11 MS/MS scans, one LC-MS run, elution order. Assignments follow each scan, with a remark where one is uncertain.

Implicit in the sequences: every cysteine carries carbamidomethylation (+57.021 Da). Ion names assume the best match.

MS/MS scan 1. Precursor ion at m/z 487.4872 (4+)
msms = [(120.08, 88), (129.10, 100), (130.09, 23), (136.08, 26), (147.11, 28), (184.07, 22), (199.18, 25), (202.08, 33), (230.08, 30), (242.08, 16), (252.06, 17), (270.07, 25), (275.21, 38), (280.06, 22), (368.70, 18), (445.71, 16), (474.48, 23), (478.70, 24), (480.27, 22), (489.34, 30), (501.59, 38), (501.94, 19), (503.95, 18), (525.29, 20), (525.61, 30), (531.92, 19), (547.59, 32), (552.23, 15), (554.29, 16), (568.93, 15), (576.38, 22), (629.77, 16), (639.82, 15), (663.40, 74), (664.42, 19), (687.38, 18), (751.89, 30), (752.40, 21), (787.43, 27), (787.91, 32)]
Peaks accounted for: {"y1-18": 129.10, "immonium F": 120.08, "y6": 663.40, "y12^3+": 501.59, "y2": 275.21, "a2": 202.08, "b2": 230.08, "y4": 489.34, "y12^2+": 751.89, "y1": 147.11, "immonium Y": 136.08, "b3-17": 270.07, "y1-17": 130.09, "y14^3+": 554.29}
Plausible peptides:
#1 NDGSAERPYFM(+15.99)SSTLKK | 0.90
Mass error: -0.4 ppm | Intensity explained: 52% | From protein: Choline transporter-like protein 2 (SLC44A2, Q8IWA5) | Location: 678-694 | Residues the ladder does not order: N1-D2, S4-A5, E6-M11, T14-L15

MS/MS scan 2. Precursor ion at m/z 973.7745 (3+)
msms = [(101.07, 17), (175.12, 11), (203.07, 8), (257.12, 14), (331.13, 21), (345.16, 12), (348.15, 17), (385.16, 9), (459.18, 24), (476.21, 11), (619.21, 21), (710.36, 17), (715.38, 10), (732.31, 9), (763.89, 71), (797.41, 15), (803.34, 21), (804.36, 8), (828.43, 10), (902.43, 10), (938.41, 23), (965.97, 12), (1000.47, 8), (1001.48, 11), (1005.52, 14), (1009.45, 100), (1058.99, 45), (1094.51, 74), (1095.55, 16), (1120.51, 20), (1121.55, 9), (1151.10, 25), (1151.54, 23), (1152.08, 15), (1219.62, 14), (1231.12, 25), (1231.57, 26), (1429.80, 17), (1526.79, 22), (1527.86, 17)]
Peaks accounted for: {"y18^2+": 1009.45, "y20^2+": 1094.51, "y14^2+": 763.89, "y19^2+": 1058.99, "b4": 459.18, "y14": 1526.79, "b5": 619.21, "b3": 331.13, "b7": 803.34, "y10": 1120.51, "y6": 710.36, "immonium Q": 101.07, "internal QQ": 257.12, "internal CLA": 345.16, "y1": 175.12, "b2": 203.07}
Plausible peptides:
#1 SDQQCLAVSCDEPPIVDHASPETAHR | 0.90
Mass error: +3.2 ppm | Intensity explained: 58% | From protein: Sushi, von Willebrand factor type A, EGF and pentraxin domain-containing protein 1 (SVEP1, Q4LDE5) | Location: 2012-2037 | Residues the ladder does not order: S1-D2, S9-E12, P13-V16, D17-S20, P21-H25

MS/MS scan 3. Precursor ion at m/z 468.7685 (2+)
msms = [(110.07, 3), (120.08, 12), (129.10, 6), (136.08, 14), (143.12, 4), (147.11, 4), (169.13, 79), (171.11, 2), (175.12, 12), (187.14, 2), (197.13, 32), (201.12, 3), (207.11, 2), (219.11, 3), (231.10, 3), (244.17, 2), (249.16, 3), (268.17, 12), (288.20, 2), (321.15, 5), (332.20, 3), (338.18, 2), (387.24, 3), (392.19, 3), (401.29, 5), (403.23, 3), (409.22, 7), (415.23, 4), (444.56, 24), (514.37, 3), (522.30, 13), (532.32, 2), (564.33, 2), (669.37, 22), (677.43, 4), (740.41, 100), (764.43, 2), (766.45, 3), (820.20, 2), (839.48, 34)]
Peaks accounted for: {"y6": 740.41, "a2": 169.13, "y7": 839.48, "b2": 197.13, "y5": 669.37, "immonium Y": 136.08, "y4": 522.30, "y1": 175.12, "b3": 268.17, "immonium F": 120.08, "y3": 409.22, "y2-17": 321.15, "internal VA-28": 143.12, "b4": 415.23, "internal AFL": 332.20, "a4": 387.24, "internal AFLA": 403.23, "y3-17": 392.19, "internal AF": 219.11, "y2": 338.18, "internal VA": 171.11}
Plausible peptides:
#1 PVAFLAYR | 0.99
Mass error: -0.5 ppm | Intensity explained: 83% | From protein: Oligosaccharyltransferase complex subunit OSTC (OSTC, Q9NRP0) | Location: 71-78 | Residues the ladder does not order: none

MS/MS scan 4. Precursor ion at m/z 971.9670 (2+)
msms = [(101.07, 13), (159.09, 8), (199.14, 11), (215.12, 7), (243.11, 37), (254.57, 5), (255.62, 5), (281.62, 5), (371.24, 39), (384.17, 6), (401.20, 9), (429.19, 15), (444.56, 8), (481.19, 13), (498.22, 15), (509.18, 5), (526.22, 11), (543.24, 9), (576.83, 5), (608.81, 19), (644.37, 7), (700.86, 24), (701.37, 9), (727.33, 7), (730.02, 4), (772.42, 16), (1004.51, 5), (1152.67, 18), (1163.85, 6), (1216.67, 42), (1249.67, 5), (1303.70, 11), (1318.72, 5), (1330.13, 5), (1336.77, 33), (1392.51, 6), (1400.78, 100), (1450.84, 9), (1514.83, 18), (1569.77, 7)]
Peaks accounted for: {"y3": 371.24, "b3": 243.11, "y12^2+": 700.86, "y10^2+": 608.81, "y6": 772.42, "b4": 429.19, "immonium Q": 101.07, "b5": 543.24, "immonium W": 159.09, "a3": 215.12}
Plausible peptides:
#1 GGQWNPSPM(+15.99)SIQCIPVR | 0.90
Mass error: +0.3 ppm | Intensity explained: 32% | From protein: Sushi, von Willebrand factor type A, EGF and pentraxin domain-containing protein 1 (SVEP1, Q4LDE5) | Location: 2129-2145 | Residues the ladder does not order: G1-Q3, P6-S7, P8-I11, Q12-I14, P15-R17

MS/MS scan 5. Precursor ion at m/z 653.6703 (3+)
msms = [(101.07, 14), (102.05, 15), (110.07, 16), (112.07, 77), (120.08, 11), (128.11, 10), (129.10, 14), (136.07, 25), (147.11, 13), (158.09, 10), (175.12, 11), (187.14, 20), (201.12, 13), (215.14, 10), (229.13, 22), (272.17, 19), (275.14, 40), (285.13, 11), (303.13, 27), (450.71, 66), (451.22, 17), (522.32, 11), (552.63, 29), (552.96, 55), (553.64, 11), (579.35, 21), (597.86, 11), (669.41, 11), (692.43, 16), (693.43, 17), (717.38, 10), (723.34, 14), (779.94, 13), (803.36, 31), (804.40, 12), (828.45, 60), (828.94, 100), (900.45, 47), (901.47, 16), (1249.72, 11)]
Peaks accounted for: {"y15^2+ iso1": 828.94, "y15^2+": 828.45, "immonium Y": 136.07, "y5": 579.35, "y2": 272.17, "immonium H": 110.07, "y6": 692.43, "y16-17^2+": 901.47, "immonium E": 102.05, "immonium Q": 101.07, "y1": 175.12, "y4": 522.32, "y1-17": 158.09}
Plausible peptides:
#1 (+43.01)-PYPPNVGEEIQIGHIPR | 0.90
Mass error: -6.1 ppm | Intensity explained: 35% | From protein: Fibronectin (FN1, P02751) | Location: 2166-2182 | Residues the ladder does not order: P1-Y2, P3-Q11, H14-I15

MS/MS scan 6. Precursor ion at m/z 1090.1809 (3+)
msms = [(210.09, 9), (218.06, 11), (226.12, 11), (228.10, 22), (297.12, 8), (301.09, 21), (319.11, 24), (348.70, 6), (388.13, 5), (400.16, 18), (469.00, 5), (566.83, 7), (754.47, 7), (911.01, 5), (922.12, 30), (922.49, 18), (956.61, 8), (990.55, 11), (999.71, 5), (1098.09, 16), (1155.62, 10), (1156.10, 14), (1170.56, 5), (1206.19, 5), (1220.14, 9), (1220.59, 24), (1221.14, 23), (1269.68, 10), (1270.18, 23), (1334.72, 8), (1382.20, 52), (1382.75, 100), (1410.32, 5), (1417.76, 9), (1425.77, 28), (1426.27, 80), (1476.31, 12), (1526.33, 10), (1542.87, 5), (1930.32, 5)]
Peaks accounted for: {"b3": 319.11, "y22^2+": 1220.59, "b3-18": 301.09, "b4-18": 400.16, "b2": 218.06}
Plausible peptides:
#1 GCTVSPQVEDSEGTIQ(+0.98)FDGEGYALVSRPIR | 0.30
#2 GCTVSPQVEDSEGTIQFDGEGYALVSRPIR isolated at M+1 | 0.25
Deamidation and a 13C precursor both add about 1 Da.

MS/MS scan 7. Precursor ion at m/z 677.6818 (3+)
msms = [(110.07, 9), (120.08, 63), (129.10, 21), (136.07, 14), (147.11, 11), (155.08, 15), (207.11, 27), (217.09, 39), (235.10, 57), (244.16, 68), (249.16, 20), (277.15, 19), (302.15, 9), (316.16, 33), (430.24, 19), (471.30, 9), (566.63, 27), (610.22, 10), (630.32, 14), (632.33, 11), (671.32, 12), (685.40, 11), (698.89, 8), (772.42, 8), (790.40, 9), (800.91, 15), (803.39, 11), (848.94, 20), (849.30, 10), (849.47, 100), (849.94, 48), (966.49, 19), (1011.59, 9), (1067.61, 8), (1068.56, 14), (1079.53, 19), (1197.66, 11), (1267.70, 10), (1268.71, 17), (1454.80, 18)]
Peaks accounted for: {"y2": 244.16, "immonium F": 120.08, "b2": 235.10, "b2-18": 217.09, "b3-18": 316.16, "a2": 207.11, "y1-18": 129.10, "internal PGFK": 430.24, "y15^2+": 800.91, "internal PGFKAE": 630.32, "y10": 1068.56, "y1": 147.11}
Plausible peptides:
#1 FSVPGFKAEGPEVDVN(+0.98)LPK | 0.75
#2 FSVPGFKAEGPEVDVNLPK isolated at M+1 | 0.15
Deamidation and a 13C precursor both add about 1 Da.
From protein: Neuroblast differentiation-associated protein AHNAK (AHNAK, Q09666) | Location: 757-775

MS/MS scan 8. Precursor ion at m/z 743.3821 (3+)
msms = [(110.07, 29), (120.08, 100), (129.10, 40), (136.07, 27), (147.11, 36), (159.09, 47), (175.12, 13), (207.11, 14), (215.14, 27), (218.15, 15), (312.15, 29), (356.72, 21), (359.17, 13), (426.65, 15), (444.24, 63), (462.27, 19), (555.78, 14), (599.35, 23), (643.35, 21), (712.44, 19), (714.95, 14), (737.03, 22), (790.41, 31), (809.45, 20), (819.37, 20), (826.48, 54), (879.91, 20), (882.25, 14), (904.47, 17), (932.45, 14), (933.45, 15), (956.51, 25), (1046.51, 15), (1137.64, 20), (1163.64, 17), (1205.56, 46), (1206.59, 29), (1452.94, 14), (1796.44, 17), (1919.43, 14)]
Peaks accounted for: {"immonium F": 120.08, "y4": 444.24, "b7": 826.48, "immonium W": 159.09, "y10": 1205.56, "y1-18": 129.10, "y1": 147.11, "y7": 790.41, "internal PVD": 312.15, "b5": 599.35, "y6": 643.35, "b6^2+": 356.72, "b10": 1137.64, "b7-17": 809.45, "b8^2+": 462.27, "b6": 712.44, "y2": 218.15}
Plausible peptides:
#1 KTQQLLNPVDWNFAQPEAK isolated at M+1 | 0.75
#2 KTQQLLNPVDWN(+0.98)FAQPEAK | 0.15
From protein: Protein CLN8 (CLN8, Q9UBY8) | Location: 253-271

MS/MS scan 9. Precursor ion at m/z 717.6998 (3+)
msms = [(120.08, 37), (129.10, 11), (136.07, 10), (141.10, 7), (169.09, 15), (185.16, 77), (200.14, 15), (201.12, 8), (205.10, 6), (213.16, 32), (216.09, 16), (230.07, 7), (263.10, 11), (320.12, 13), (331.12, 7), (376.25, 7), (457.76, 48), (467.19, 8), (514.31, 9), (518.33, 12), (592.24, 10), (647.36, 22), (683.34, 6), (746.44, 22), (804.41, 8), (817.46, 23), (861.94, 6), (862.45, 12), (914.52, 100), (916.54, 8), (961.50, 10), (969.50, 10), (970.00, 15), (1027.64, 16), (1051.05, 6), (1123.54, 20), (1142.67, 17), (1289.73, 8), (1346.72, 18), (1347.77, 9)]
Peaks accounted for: {"y9": 914.52, "a2": 185.16, "y9^2+": 457.76, "immonium F": 120.08, "b2": 213.16, "y8": 817.46, "y6": 647.36, "y7": 746.44, "y13": 1346.72, "internal PA": 169.09, "internal GFD": 320.12, "y5": 518.33, "y1-18": 129.10, "internal FD": 263.10, "y10^2+": 514.31, "y12": 1289.73, "internal FGFD": 467.19, "y15^2+": 804.41, "y3": 376.25, "internal PA-28": 141.10, "internal DN": 230.07, "internal FG": 205.10, "y16^2+": 861.94}
Plausible peptides:
#1 LVSQ(+0.98)DNFGFDLPAVEAATKK | 0.65
#2 LVSQDNFGFDLPAVEAATKK isolated at M+1 | 0.25
#3 LVSQDN(+0.98)FGFDLPAVEAATKK | 0.05
From protein: Spectrin beta chain, non-erythrocytic 1 (SPTBN1, Q01082) | Location: 444-463

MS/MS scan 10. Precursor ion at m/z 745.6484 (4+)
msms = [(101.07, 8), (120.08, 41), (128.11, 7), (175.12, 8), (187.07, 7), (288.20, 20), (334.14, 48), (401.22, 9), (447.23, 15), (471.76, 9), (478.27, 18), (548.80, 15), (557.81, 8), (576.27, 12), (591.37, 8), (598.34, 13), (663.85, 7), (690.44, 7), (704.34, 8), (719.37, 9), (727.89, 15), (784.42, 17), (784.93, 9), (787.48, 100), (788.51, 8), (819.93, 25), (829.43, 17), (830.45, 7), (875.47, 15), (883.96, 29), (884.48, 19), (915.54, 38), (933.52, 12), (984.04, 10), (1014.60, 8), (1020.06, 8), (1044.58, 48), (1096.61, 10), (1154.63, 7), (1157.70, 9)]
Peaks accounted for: {"y16^2+": 883.96, "y15^2+": 819.93, "y2": 288.20, "y14^2+": 784.42, "b7": 829.43, "b10-18^2+": 548.80, "y16-17^2+": 875.47, "y13^2+": 727.89, "b11-18^2+": 598.34, "b10-18": 1096.61, "y13-17^2+": 719.37, "b8^2+": 471.76, "immonium Q": 101.07, "b10^2+": 557.81, "y1": 175.12, "a1": 128.11, "y12^2+": 663.85}
Plausible peptides:
#1 (+42.01)-LSKEETVLATVQALQTASHLSQQADLR | 0.90
Mass error: -0.9 ppm | Intensity explained: 34% | From protein: Dolichyl-diphosphooligosaccharide--protein glycosyltransferase subunit 2 (RPN2, P04844) | Location: 152-178 | Residues the ladder does not order: L1-V7, A9-T10, T16-D25

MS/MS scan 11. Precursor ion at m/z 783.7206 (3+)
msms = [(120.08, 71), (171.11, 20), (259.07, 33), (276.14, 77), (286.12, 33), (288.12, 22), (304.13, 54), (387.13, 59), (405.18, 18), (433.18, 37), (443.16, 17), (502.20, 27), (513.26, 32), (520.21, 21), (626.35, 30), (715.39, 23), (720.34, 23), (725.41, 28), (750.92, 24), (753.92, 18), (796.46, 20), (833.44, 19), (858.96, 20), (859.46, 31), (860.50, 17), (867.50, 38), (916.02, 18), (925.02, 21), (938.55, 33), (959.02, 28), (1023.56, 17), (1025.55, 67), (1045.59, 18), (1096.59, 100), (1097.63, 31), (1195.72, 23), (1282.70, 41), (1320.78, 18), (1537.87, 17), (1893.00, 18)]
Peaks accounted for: {"y11": 1096.59, "a2": 276.14, "immonium F": 120.08, "y10": 1025.55, "b2": 304.13, "y13": 1282.70, "y8": 867.50, "b3": 433.18, "b2-18": 286.12, "y4": 513.26, "y5": 626.35, "y19^2+": 959.02, "y6": 725.41, "b4-18": 502.20, "y15^2+": 750.92, "y14^2+": 715.39, "internal SEA": 288.12, "b4": 520.21, "internal VA": 171.11, "y7": 796.46, "a3": 405.18}
Plausible peptides:
#1 (+42.01)-NFESLSEAFSVASAAAVLSHNR | 0.90
Mass error: +0.1 ppm | Intensity explained: 64% | From protein: Dolichyl-diphosphooligosaccharide--protein glycosyltransferase subunit 2 (RPN2, P04844) | Location: 245-266 | Residues the ladder does not order: N1-F2, L5-E7, S10-V11, S13-A14, S19-R22

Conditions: The sample was taken from Homo sapiens. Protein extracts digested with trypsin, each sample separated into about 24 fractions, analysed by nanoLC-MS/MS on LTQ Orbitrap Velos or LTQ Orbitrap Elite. Cleaved with trypsin. Note that fragmentation was by HCD.